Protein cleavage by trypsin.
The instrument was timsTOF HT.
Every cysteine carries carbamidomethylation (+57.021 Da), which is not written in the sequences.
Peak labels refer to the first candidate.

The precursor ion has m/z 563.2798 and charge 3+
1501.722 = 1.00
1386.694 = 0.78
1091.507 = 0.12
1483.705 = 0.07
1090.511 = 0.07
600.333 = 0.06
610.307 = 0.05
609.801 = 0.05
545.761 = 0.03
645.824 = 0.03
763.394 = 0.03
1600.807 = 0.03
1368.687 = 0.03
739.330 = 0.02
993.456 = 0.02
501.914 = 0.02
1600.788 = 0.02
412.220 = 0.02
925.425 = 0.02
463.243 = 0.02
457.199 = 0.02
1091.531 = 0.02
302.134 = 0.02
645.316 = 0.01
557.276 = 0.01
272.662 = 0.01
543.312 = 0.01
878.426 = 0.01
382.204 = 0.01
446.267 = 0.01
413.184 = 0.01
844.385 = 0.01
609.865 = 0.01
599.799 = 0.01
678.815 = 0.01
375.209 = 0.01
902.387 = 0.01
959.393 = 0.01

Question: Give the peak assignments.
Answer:
302.134	b(3)
382.204	y(7)^2+
412.220	DPAK internal
446.267	y(4)
543.312	y(5)
545.761	y(10)^2+
557.276	precursor-18^3+
600.333	y(6)
609.801	y(11)^2+
610.307	y(11)^2+ iso1
645.316	y(12)^2+
763.394	y(7)
878.426	y(8)
925.425	b(9)
993.456	y(9)
1090.511	y(10)
1368.687	y(13)-18
1386.694	y(13)
1483.705	y(14)-18
1501.722	y(14)
1600.788	y(15)

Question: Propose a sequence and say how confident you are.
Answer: SVDPAKPDDYGPAVEK
Estimated probability: 99%

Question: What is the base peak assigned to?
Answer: The peak at m/z 1501.722 is assigned to y(14), which represents the last 14 residues (DPAKPDDYGPAVEK), charge 1+.

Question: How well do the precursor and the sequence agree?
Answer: By calculation the m/z is 563.2773, which means an error of +4.4 ppm.

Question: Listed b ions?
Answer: b3 and b9.

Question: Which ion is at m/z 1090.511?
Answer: The peak at m/z 1090.511 is the ion y(10), which here means the last 10 residues (PDDYGPAVEK), charge 1+.